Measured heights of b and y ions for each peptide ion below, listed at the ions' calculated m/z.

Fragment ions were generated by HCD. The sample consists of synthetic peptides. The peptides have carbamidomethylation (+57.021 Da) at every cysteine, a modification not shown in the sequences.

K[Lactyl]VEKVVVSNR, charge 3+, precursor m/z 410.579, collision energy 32
	mz=175.119, ab=11, ann=y1
	mz=188.601, ab=1, ann=y3++
	mz=238.135, ab=4, ann=y4++
	mz=279.168, ab=13, ann=b4++
	mz=287.669, ab=1, ann=y5++
	mz=289.162, ab=4, ann=y2
	mz=300.192, ab=2, ann=b2
	mz=328.703, ab=2, ann=b5++
	mz=376.194, ab=52, ann=y3
	mz=378.237, ab=1, ann=b6++
	mz=429.234, ab=12, ann=b3
	mz=471.287, ab=1, ann=b8++
	mz=475.262, ab=100, ann=y4
	mz=528.308, ab=3, ann=b9++
	mz=557.329, ab=35, ann=b4
	mz=574.331, ab=36, ann=y5
	mz=656.398, ab=46, ann=b5
	mz=673.399, ab=2, ann=y6
	mz=755.466, ab=14, ann=b6
	mz=854.535, ab=1, ann=b7

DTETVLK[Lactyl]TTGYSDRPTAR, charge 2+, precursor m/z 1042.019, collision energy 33
	mz=175.119, ab=47, ann=y1
	mz=217.082, ab=15, ann=b2
	mz=246.156, ab=8, ann=y2
	mz=346.124, ab=20, ann=b3
	mz=444.257, ab=82, ann=y4
	mz=447.172, ab=45, ann=b4
	mz=546.241, ab=13, ann=b5
	mz=562.278, ab=8, ann=y10++
	mz=600.358, ab=100, ann=y5
	mz=612.802, ab=7, ann=y11++
	mz=641.314, ab=10, ann=b11++
	mz=659.325, ab=13, ann=b6
	mz=712.860, ab=7, ann=y12++
	mz=769.402, ab=15, ann=y13++
	mz=818.936, ab=10, ann=y14++
	mz=859.441, ab=5, ann=b7
	mz=869.460, ab=32, ann=y15++
	mz=933.981, ab=6, ann=y16++
	mz=984.505, ab=86, ann=y17++
	mz=1022.501, ab=7, ann=y9
	mz=1123.549, ab=8, ann=y10
	mz=1224.597, ab=14, ann=y11
	mz=1424.713, ab=9, ann=y12
	mz=1639.781, ab=7, ann=b14

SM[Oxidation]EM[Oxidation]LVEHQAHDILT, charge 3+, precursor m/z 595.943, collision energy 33
	mz=120.066, ab=29, ann=y1
	mz=233.150, ab=32, ann=y2
	mz=235.075, ab=28, ann=b2
	mz=364.117, ab=15, ann=b3
	mz=511.153, ab=12, ann=b4
	mz=559.236, ab=3, ann=b9++
	mz=594.755, ab=52, ann=b10++
	mz=624.237, ab=6, ann=b5
	mz=663.284, ab=12, ann=b11++
	mz=720.798, ab=100, ann=b12++
	mz=777.340, ab=11, ann=b13++
	mz=797.415, ab=3, ann=y7
	mz=989.407, ab=5, ann=b8
	mz=1063.517, ab=4, ann=y9
	mz=1162.585, ab=3, ann=y10
	mz=1188.502, ab=13, ann=b10

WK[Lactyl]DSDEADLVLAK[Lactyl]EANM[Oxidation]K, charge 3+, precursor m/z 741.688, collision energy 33
	mz=147.113, ab=56, ann=y1
	mz=294.148, ab=20, ann=y2
	mz=404.697, ab=21, ann=y6++
	mz=408.191, ab=54, ann=y3
	mz=440.216, ab=15, ann=y7++
	mz=479.228, ab=42, ann=y4
	mz=496.758, ab=13, ann=y8++
	mz=510.201, ab=25, ann=b8++
	mz=566.743, ab=16, ann=b9++
	mz=608.271, ab=49, ann=y5
	mz=616.278, ab=10, ann=b10++
	mz=808.387, ab=68, ann=y6
	mz=808.396, ab=68, ann=b13++
	mz=879.424, ab=100, ann=y7
	mz=992.508, ab=82, ann=y8
	mz=1019.395, ab=10, ann=b8
	mz=1091.577, ab=17, ann=y9

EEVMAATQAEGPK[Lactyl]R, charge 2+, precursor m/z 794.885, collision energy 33
	mz=175.119, ab=24, ann=y1
	mz=259.092, ab=74, ann=b2
	mz=358.161, ab=41, ann=b3
	mz=472.288, ab=17, ann=y3
	mz=489.201, ab=5, ann=b4
	mz=529.309, ab=64, ann=y4
	mz=560.238, ab=6, ann=b5
	mz=658.352, ab=27, ann=y5
	mz=729.389, ab=61, ann=y6
	mz=857.448, ab=35, ann=y7
	mz=958.495, ab=87, ann=y8
	mz=1029.532, ab=100, ann=y9
	mz=1100.569, ab=91, ann=y10
	mz=1231.610, ab=66, ann=y11
	mz=1330.678, ab=13, ann=y12

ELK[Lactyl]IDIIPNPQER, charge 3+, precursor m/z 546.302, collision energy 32
	mz=175.119, ab=14, ann=y1
	mz=243.134, ab=6, ann=b2
	mz=265.140, ab=5, ann=y4++
	mz=370.688, ab=18, ann=y6++
	mz=427.230, ab=1, ann=y7++
	mz=432.220, ab=1, ann=y3
	mz=443.250, ab=17, ann=b3
	mz=529.273, ab=65, ann=y4
	mz=554.816, ab=1, ann=b9++
	mz=556.334, ab=4, ann=b4
	mz=643.316, ab=13, ann=y5
	mz=671.361, ab=27, ann=b5
	mz=740.369, ab=100, ann=y6
	mz=784.445, ab=22, ann=b6
	mz=853.453, ab=1, ann=y7
	mz=897.529, ab=6, ann=b7

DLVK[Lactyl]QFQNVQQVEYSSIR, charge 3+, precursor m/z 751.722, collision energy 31
	mz=175.119, ab=51, ann=y1
	mz=229.118, ab=92, ann=b2
	mz=231.637, ab=1, ann=y4++
	mz=288.203, ab=6, ann=y2
	mz=313.169, ab=6, ann=y5++
	mz=328.187, ab=26, ann=b3
	mz=328.684, ab=2, ann=b5++
	mz=375.235, ab=18, ann=y3
	mz=402.219, ab=4, ann=b6++
	mz=427.224, ab=5, ann=y7++
	mz=462.267, ab=40, ann=y4
	mz=466.248, ab=7, ann=b7++
	mz=491.254, ab=5, ann=y8++
	mz=523.269, ab=10, ann=b8++
	mz=528.303, ab=27, ann=b4
	mz=555.283, ab=1, ann=y9++
	mz=572.803, ab=2, ann=b9++
	mz=625.330, ab=71, ann=y5
	mz=656.361, ab=23, ann=b5
	mz=700.862, ab=2, ann=b11++
	mz=725.868, ab=1, ann=y12++
	mz=754.373, ab=100, ann=y6
	mz=799.402, ab=1, ann=y13++
	mz=803.430, ab=17, ann=b6
	mz=853.441, ab=88, ann=y7
	mz=863.431, ab=1, ann=y14++
	mz=896.449, ab=2, ann=b14++
	mz=931.488, ab=17, ann=b7
	mz=963.489, ab=12, ann=y15++
	mz=981.500, ab=67, ann=y8
	mz=1045.531, ab=12, ann=b8
	mz=1109.559, ab=56, ann=y9
	mz=1144.600, ab=11, ann=b9
	mz=1208.627, ab=3, ann=y10
	mz=1272.658, ab=1, ann=b10
	mz=1322.670, ab=5, ann=y11
	mz=1597.797, ab=1, ann=y13

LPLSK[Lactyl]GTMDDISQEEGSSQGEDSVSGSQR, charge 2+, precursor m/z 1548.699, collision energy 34
	mz=175.119, ab=36, ann=y1
	mz=211.144, ab=47, ann=b2
	mz=447.231, ab=36, ann=y4
	mz=534.263, ab=79, ann=y5
	mz=720.363, ab=100, ann=y7
	mz=835.390, ab=33, ann=y8
	mz=1021.454, ab=60, ann=y10
	mz=1130.540, ab=22, ann=b10
	mz=1236.545, ab=28, ann=y12
	mz=1380.599, ab=85, ann=y14
	mz=1509.641, ab=27, ann=y15

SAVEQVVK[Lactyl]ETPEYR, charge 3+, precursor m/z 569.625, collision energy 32
	mz=159.076, ab=100, ann=b2
	mz=175.119, ab=67, ann=y1
	mz=258.145, ab=19, ann=b3
	mz=282.642, ab=30, ann=y4++
	mz=338.182, ab=25, ann=y2
	mz=387.187, ab=21, ann=b4
	mz=457.253, ab=13, ann=b8++
	mz=467.225, ab=9, ann=y3
	mz=497.746, ab=2, ann=y7++
	mz=564.278, ab=81, ann=y4
	mz=572.298, ab=5, ann=b10++
	mz=614.314, ab=14, ann=b6
	mz=665.325, ab=19, ann=y5
	mz=713.383, ab=10, ann=b7
	mz=794.368, ab=47, ann=y6
	mz=810.417, ab=3, ann=y13++
	mz=994.484, ab=36, ann=y7
	mz=1042.542, ab=1, ann=b9
	mz=1093.552, ab=7, ann=y8
	mz=1192.621, ab=1, ann=y9